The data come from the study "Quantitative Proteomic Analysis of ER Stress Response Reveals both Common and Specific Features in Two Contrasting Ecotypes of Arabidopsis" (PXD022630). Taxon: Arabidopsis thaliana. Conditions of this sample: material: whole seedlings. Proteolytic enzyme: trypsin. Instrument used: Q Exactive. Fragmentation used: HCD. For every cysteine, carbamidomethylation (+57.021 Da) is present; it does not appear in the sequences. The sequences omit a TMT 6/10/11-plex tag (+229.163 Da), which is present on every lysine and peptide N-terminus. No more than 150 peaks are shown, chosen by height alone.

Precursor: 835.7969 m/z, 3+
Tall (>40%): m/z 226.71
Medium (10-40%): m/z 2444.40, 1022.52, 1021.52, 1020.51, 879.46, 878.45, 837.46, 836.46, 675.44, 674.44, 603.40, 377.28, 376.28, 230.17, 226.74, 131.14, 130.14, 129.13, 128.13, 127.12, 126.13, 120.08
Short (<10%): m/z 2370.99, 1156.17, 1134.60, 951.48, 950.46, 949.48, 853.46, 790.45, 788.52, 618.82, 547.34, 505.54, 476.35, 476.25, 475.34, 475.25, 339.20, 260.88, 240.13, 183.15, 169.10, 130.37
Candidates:
  GLFESDAALTMNPAALAQVK [highly likely]
Mass error: -1.0 ppm; Observed mass: 2504.369 Da; Order taken from the database: G1-F3, E4-D6, L9-L16
Identified fragments: 376.28 -> y1, 475.34 -> y2, 603.40 -> y3, 674.44 -> y4, 547.34 -> b3, 878.45 -> b6, 949.48 -> b7, 1020.51 -> b8, 240.13 -> int. PAA, 120.08 -> imm(F), 230.17 -> tag ion, 126.13 -> reporter ion, 127.12 -> reporter ion, 128.13 -> reporter ion, 129.13 -> reporter ion, 130.14 -> reporter ion, 131.14 -> reporter ion, 377.28 -> y1 M+1, 879.46 -> b6 M+1, 1021.52 -> b8 M+1, 1022.52 -> b8 M+2